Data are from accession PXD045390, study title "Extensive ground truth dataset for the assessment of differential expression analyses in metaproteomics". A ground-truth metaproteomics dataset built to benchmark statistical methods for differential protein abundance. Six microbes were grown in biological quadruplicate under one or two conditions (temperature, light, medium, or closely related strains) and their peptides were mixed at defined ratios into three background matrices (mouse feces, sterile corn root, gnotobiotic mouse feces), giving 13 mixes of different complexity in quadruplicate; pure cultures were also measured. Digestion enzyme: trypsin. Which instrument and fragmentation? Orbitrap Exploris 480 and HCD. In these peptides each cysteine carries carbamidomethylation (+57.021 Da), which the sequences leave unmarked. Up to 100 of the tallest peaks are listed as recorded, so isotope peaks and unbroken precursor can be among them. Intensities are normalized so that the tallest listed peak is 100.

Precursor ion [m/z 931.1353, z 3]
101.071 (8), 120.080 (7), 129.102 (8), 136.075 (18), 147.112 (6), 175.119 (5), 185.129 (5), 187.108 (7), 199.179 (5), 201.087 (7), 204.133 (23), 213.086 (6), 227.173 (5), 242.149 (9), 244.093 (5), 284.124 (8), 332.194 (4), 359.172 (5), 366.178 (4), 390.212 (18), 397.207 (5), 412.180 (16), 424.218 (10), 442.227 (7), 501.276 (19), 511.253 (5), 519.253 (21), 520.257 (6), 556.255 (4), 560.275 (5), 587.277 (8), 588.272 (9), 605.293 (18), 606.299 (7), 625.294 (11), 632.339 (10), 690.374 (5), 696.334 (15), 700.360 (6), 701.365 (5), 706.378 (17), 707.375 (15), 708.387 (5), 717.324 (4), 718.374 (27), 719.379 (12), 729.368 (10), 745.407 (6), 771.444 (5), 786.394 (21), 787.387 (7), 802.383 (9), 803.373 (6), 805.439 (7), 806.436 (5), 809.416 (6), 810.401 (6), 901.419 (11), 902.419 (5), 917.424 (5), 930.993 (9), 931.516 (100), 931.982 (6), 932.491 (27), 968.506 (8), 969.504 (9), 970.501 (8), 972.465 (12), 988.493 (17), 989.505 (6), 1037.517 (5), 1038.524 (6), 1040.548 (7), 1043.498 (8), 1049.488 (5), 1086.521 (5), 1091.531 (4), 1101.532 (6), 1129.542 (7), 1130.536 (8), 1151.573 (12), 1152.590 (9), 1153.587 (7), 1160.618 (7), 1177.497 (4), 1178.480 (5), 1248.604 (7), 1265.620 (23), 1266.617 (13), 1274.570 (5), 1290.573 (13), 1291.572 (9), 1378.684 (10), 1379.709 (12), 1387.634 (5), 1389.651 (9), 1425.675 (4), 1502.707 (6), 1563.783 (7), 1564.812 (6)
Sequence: EALQYLPAGADVNALNYDQLIEWGK - 0.99
Modified residues: none; Molecular formula: C127H191N31O40; Monoisotopic mass: 2790.3865 Da; Intensity explained: 38%; Backbone bonds with an ion: 15 of 24
Fragment matches: 101.071 imm Q, 129.102 y1-H2O, 136.075 imm Y, 147.112 y1, 187.108 y2-NH3, 201.087 b2, 204.133 y2, 244.093 GAD internal, 390.212 y3, 412.180 PAGAD internal, 424.218 b4-H2O, 442.227 b4, 511.253 PAGADV internal, 519.253 y4, 520.257 y4 isotope, 587.277 b5-H2O, 588.272 b5-NH3, 605.293 b5, 606.299 b5 isotope, 632.339 y5, 700.360 b6-H2O, 701.365 b6-H2O isotope, 718.374 b6, 719.379 b6 isotope, 988.493 y8, 1037.517 y19 2+, 1129.542 b11, 1130.536 b11 isotope, 1151.573 y9, 1248.604 y10-NH3, 1265.620 y10, 1266.617 y10 isotope, 1378.684 y11, 1563.783 y13